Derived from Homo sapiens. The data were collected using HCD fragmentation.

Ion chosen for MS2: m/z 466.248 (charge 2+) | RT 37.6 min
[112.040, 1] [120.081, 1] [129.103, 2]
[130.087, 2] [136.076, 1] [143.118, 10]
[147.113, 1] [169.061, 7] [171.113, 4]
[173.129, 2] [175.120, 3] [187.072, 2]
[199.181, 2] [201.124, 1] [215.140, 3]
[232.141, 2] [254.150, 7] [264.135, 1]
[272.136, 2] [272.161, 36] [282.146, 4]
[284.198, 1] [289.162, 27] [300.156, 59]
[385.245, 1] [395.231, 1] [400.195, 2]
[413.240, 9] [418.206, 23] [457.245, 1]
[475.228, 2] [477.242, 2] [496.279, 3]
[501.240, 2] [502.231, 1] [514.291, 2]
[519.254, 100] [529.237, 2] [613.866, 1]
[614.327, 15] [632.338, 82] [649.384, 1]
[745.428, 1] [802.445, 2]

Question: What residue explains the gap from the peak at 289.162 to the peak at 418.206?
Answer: gap=129.044; residue=glutamate (E); residue mass=129.043

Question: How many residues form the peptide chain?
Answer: Residue count: 9.

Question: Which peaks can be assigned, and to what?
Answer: 175.120 [y1], 232.141 [y2], 289.162 [y3], 418.206 [y4], 519.254 [y5], 632.338 [y6], 745.428 [y7], 802.445 [y8], 187.072 [b2], 300.156 [b3], 413.240 [b4], 514.291 [b5], 272.136 [y3-NH3], 400.195 [y4-H2O], 501.240 [y5-H2O], 502.231 [y5-NH3], 614.327 [y6-H2O], 169.061 [b2-H2O], 282.146 [b3-H2O], 395.231 [b4-H2O], 496.279 [b5-H2O], 272.161 [a3], 385.245 [a4], 457.245 [precursor-H2O++], 143.118 [internal GL-CO], 171.113 [internal GL], 215.140 [internal LT], 284.198 [internal GLL]

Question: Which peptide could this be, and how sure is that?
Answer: [Acetyl]-SGLLTEGGR, 99%